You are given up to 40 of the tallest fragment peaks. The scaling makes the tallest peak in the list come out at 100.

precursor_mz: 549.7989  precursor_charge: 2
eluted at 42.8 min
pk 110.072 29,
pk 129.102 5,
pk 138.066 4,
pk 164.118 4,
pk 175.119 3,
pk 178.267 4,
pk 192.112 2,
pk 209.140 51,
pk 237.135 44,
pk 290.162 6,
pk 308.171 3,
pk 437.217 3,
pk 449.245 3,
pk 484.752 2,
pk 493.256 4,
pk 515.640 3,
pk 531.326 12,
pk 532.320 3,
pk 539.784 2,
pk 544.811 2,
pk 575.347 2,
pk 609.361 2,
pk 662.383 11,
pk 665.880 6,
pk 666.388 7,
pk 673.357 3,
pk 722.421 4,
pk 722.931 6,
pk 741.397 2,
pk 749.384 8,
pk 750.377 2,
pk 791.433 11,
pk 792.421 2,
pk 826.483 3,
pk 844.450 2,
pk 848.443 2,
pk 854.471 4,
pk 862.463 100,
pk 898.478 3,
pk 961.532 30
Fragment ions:
575.35  y5+
662.38  y6+
791.43  y7+
862.46  y8+
961.53  y9+
237.14  b2+
308.17  b3+
437.22  b4+
844.45  y8-H2O+
290.16  b3-H2O+
209.14  a2+
110.07  imm H
Assignment: HVAESSLSRL 0.99
Mods: none; Elemental formula: C46H79N15O16; Calculated mass: 1097.5829 Da; Error: +0.3 ppm; Matched intensity: 73%; Backbone bonds with an ion: 5 of 9; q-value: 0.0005; From protein: F-box/LRR-repeat protein 15 (FBXL15, Q9H469); Neutral mass: 1097.583 Da; Residues whose order the peaks leave open: S6-L10

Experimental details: Species: Homo sapiens. Conditions of this sample: clinical group: acute myeloid leukemia; extract: HLA-bound peptides (immunoprecipitation). Take into account that no protease digestion was applied to these peptides. Acquired with HCD fragmentation.